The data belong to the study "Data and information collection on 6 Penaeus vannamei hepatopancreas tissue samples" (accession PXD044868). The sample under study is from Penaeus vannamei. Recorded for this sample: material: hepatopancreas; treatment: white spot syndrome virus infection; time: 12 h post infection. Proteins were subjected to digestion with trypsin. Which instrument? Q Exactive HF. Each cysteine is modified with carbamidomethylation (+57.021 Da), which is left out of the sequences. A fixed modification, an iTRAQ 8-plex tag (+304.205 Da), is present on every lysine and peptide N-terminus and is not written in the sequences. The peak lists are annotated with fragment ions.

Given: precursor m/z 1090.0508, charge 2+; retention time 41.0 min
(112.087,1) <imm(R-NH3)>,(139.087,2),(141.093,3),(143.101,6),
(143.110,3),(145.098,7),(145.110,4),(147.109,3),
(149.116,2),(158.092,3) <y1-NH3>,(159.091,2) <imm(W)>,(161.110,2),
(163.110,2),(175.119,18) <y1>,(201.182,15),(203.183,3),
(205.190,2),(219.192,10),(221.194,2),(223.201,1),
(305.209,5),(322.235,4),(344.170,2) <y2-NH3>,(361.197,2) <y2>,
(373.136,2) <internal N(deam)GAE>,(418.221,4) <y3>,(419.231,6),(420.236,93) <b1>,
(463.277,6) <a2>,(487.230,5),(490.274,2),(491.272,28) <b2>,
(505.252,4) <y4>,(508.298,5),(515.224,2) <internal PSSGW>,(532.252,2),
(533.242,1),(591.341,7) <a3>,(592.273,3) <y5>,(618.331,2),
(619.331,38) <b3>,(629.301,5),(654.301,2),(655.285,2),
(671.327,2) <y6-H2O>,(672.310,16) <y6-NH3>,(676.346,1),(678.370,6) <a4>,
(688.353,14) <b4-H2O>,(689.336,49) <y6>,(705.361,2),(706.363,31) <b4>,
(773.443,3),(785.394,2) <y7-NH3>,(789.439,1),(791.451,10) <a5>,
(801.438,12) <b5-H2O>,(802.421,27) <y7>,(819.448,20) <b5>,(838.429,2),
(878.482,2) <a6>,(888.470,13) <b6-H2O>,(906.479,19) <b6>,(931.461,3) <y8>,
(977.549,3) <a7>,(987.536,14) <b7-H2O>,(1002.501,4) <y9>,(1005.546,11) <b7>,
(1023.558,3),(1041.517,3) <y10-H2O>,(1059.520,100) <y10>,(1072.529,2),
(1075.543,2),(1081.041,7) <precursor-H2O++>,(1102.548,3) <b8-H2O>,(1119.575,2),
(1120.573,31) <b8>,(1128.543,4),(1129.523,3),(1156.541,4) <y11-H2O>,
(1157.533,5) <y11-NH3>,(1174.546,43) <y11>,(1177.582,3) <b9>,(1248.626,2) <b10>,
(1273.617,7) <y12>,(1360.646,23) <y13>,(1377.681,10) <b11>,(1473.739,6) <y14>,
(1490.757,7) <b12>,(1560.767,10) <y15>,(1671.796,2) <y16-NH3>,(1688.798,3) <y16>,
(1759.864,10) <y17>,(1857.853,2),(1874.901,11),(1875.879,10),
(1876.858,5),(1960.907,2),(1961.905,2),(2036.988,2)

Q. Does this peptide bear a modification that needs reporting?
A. Yes, namely deamidation on N8.

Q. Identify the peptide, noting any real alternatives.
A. DAQSISVN(deam)GAEIPSSGWR
Estimated confidence: secure, 99%

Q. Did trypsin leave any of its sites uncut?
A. Zero missed sites.

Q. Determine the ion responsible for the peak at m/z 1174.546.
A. The peak at m/z 1174.546 is y11: the last 11 residues (NGAEIPSSGWR), charge 1+.

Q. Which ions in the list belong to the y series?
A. y1, y2, y3, y4, y5, y6, y7, y8, y9, y10, y11, y12, y13, y14, y15, y16 and y17.